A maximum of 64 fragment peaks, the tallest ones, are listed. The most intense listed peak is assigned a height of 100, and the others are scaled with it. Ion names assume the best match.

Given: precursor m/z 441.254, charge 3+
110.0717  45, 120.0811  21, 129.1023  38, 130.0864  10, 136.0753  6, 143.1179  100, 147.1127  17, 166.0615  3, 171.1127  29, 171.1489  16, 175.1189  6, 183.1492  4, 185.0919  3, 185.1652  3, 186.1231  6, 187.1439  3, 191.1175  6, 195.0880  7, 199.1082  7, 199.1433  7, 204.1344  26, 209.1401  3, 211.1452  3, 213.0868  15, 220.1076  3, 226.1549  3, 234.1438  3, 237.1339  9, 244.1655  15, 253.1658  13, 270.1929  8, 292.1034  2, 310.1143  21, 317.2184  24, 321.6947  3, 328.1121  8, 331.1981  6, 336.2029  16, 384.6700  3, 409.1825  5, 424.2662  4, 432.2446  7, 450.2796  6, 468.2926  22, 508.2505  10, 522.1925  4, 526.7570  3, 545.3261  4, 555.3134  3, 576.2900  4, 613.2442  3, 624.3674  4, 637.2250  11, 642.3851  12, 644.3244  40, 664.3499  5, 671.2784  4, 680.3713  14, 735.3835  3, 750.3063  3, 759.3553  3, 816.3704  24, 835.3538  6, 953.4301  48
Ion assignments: y1-18 (129.1023); b4 (468.2926); y1 (147.1127); y2 (244.1655); b6 (680.3713); b2-17 (253.1658); y6 (642.3851); y1-17 (130.0864); b2 (270.1929); b4-18 (450.2796); y3 (331.1981); b3-18^2 (175.1189); y5 (545.3261); y6-18 (624.3674); y6^2 (321.6947); y2-18 (226.1549)
Best hit: LRPTPDPTLSPK
Match confidence: 0.99
PTMs: none
Formula: C59H100N16O18
Calculated monoisotopic mass: 1320.7402 Da
Cleavages seen: 7 of 11
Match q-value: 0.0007
Protein: Peroxidase (LOC100839855, I1H4A0)
Location: 215-226
Protein's organism: Brachypodium distachyon
Residues the ladder does not order: L1-R2, P3-T4, P5-D6, T8-L9

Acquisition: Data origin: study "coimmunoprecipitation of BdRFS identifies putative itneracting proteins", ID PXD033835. Sample species: Brachypodium distachyon. Sample details: material: leaf; health: healthy; extract: co-immunoprecipitation eluate, in-gel trypsin digest. Proteolysis: trypsin. Spectra were acquired on Q Exactive HF. The peak lists were processed by MaxQuant, which moves fragments of known charge to their 1+ m/z.